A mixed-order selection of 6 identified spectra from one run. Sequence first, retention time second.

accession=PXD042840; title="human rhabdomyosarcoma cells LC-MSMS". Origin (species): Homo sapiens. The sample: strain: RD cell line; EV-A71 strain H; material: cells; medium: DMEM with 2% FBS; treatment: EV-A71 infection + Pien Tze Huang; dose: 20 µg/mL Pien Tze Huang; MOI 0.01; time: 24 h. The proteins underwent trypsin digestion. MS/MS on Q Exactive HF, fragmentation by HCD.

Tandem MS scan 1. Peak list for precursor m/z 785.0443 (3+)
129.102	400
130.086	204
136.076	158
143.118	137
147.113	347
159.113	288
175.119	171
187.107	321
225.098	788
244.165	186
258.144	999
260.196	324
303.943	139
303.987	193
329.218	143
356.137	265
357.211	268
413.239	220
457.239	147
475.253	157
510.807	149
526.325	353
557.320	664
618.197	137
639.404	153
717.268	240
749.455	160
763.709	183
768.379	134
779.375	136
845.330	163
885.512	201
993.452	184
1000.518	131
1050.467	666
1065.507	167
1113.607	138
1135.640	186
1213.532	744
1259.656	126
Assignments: y1 147.113; y2 260.196; y6 749.455; y9++ 510.807; y10 1135.640; b2 225.098; b3 356.137; b5 618.197; b6 717.268; b7 845.330; y1-H2O 129.102; y1-NH3 130.086; p-CH4SO+++ 763.709
Best candidate: SHMM(+15.99)DVQGSTQDSAIKDFVLK 95%; alternatively SHM(+15.99)MDVQGSTQDSAIKDFVLK 5%
Probably mixed in: SVAVYGGGSMWEQAK (2+), giving b2 187.107; b3 258.144; b4 357.211; y4 475.253; y10 1050.467; y11 1213.532
RT: 41.5 min

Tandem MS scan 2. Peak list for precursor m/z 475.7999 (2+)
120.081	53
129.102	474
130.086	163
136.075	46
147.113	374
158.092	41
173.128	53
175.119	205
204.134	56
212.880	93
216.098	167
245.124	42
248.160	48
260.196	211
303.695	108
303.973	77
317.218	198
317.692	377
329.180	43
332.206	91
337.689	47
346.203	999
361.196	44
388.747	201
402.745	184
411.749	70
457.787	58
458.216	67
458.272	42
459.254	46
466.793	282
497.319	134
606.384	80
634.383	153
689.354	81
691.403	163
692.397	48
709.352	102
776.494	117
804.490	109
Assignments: y1 147.113; y2 260.196; y3 317.218; b5 497.319; b6 634.383; b6++ 317.692; b7 691.403; b7++ 346.203; b8 804.490; b8++ 402.745; y1-H2O 129.102; y1-NH3 130.086; b7-NH3++ 337.689; a6 606.384; p-H2O++ 466.793
Best candidate: RVALGHGLK 99%
RT: 15.9 min

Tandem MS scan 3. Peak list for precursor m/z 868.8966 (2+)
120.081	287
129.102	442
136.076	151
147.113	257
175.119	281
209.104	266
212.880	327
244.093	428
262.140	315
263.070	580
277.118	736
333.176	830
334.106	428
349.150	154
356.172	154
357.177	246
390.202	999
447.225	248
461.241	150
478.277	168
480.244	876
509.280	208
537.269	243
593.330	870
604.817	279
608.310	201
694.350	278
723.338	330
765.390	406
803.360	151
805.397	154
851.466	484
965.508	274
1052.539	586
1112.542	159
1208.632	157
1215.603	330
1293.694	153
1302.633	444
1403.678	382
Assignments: y1 175.119; y4 478.277; y6 694.350; y7 765.390; y9 965.508; y10 1052.539; y11 1215.603; y11++ 608.310; y12 1302.633; y13 1403.678; b2 263.070; b3 334.106; imm. F 120.081; imm. Y 136.076
Best candidate: M(+15.99)DATSYSSIASEFGVR 99%
RT: 55.6 min

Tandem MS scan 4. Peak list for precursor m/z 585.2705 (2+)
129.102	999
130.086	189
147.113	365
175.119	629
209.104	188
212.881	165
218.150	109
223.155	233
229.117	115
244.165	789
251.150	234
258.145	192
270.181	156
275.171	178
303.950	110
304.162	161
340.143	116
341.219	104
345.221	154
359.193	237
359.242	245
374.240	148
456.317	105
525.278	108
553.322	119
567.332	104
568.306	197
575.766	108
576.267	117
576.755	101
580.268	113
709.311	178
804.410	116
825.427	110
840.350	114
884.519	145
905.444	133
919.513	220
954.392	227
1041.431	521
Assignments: y1 175.119; y2 304.162; y4 580.268; y5 709.311; y6 840.350; y7 954.392; y8 1041.431; p-NH3++ 576.755
Best candidate: KSNMEFEER 99%
RT: 17.1 min

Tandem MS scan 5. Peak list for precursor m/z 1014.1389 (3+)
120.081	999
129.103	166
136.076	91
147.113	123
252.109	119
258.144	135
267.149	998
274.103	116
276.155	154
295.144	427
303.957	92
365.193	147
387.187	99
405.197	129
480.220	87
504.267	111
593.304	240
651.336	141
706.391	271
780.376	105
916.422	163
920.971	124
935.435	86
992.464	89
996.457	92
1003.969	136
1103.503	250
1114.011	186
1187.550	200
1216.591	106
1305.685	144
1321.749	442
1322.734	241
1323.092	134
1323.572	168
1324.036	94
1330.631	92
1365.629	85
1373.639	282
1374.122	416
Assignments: y1 147.113; y2 276.155; y3 405.197; y4 504.267; y5 651.336; y6 780.376; y9 1103.503; y10 1216.591; y11 1330.631; y16++ 935.435; y17++ 1003.969; y19++ 1114.011; y20++ 1187.550; y23++ 1323.092; y24++ 1373.639; b2 295.144; y1-H2O 129.103; y2-H2O 258.144; y3-H2O 387.187; b24-H2O++ 1374.122; a2 267.149; internal TGD 274.103; imm. F 120.081; imm. Y 136.076
Best candidate: FFTGDVFGYHGYTFANLGEHEFVEEK 99%
RT: 65.2 min

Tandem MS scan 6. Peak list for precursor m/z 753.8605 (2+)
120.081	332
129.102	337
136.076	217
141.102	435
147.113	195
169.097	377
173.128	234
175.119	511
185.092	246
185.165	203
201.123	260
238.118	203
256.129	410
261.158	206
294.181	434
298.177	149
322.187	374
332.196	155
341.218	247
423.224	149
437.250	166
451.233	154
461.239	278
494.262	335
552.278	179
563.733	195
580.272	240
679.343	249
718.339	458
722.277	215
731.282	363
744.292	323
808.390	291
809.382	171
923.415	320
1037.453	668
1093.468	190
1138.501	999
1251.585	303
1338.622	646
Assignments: y1 175.119; y2 322.187; y3 451.233; y4 580.272; y5 679.343; y6 808.390; y7 923.415; y8 1037.453; y9 1138.501; y10 1251.585; y11 1338.622; y12++ 718.339; b2 169.097; b3 256.129; b3-H2O 238.118; a2 141.102; internal SL-CO 173.128; internal PS 185.092; internal SL 201.123; internal PSL 298.177; imm. F 120.081
Best candidate: APSLTNDEVEEFR 99%
RT: 39.6 min